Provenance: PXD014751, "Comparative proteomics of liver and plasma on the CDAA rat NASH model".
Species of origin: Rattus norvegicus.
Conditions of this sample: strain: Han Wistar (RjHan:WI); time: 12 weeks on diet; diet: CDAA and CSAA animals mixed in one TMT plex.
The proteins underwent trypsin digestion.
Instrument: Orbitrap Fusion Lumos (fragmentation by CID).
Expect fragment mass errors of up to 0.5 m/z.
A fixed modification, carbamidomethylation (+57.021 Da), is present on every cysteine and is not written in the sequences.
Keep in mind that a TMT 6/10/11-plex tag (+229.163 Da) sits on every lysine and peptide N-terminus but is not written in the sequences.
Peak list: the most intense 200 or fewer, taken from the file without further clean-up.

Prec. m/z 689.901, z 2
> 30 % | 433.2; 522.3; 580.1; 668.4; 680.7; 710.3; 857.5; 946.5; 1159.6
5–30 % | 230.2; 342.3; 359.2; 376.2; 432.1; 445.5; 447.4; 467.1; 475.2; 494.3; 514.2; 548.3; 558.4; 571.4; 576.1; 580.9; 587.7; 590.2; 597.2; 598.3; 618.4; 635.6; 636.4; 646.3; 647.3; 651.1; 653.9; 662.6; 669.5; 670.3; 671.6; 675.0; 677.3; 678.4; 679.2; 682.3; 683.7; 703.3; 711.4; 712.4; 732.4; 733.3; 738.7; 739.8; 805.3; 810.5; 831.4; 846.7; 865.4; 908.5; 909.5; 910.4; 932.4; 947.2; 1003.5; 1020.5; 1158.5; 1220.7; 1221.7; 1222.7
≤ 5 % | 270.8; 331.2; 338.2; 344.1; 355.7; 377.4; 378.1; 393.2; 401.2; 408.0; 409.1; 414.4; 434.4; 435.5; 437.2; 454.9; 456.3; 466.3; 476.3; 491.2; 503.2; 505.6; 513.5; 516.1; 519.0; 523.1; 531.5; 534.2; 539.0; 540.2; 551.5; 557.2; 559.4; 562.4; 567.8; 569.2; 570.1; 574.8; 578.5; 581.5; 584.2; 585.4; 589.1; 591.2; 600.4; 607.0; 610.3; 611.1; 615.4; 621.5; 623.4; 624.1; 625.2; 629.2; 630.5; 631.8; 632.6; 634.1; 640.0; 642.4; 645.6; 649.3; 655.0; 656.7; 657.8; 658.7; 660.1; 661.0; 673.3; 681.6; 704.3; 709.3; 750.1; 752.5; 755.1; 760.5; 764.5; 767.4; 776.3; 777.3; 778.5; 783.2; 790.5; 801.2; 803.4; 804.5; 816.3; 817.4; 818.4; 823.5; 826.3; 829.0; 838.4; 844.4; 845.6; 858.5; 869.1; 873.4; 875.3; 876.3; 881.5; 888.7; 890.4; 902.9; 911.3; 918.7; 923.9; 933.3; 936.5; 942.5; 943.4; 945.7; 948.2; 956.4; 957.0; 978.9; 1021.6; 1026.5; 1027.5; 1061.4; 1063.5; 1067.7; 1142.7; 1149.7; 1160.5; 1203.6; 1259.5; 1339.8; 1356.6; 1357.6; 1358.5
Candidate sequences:
  EYPLVDGK (confident, 99%)
Modified residues: only the fixed ones
Chemical formula: C58[13C]8H105N11[15N]2O18
Monoisotopic mass: 1377.7910 Da
Protein's organism: Rattus norvegicus
Specificity: one end was not made by the enzyme
Order taken from the database: none
What each peak is:
ion	m/z
b1	359.2
y1	376.2
y1+i	377.4
y2	433.2
y2+i	434.4
a2	494.3
b2	522.3
b2+i	523.1
y3	548.3
y4	647.3
parent-18^2	680.7
b4	732.4
b4+i	733.3
y5	760.5
b5	831.4
y6	857.5
y6+i	858.5
b6	946.5
y7	1020.5
y7+i	1021.6